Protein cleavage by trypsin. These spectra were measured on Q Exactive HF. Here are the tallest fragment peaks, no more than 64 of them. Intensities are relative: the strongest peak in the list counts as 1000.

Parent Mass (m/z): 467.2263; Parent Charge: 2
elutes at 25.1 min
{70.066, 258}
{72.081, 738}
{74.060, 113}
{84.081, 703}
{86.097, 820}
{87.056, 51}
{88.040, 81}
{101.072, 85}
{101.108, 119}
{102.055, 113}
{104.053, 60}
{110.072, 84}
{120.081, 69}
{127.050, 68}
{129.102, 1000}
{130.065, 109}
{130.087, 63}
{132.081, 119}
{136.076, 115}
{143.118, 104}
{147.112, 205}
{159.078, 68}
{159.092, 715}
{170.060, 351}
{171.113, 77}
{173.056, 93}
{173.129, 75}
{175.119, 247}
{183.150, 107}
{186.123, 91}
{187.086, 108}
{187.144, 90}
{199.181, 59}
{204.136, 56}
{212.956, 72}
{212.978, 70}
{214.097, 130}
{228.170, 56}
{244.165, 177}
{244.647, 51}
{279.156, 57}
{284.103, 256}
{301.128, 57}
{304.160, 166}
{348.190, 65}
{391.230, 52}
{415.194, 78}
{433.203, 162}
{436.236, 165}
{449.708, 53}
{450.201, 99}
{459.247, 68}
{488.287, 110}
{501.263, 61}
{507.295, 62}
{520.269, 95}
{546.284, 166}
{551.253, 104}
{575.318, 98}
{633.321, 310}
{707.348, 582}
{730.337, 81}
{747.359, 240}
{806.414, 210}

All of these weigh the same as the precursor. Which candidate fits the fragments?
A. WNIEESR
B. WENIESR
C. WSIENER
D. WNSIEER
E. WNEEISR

(D)
For the b and y ions, the match counts are 4 for A, 2 for B, 3 for C, 7 for D and 4 for E.

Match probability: 99%
Explained peaks: L/I immonium = 86.10 | N immonium = 87.06 | E immonium = 102.06 | W immonium = 159.09 | y1 = 175.12 | b2-NH3 = 284.10 | b2 = 301.13 | y2 = 304.16 | y3-H2O = 415.19 | y3 = 433.20 | y4 = 546.28 | y5 = 633.32 | y6-NH3 = 730.34 | y6 = 747.36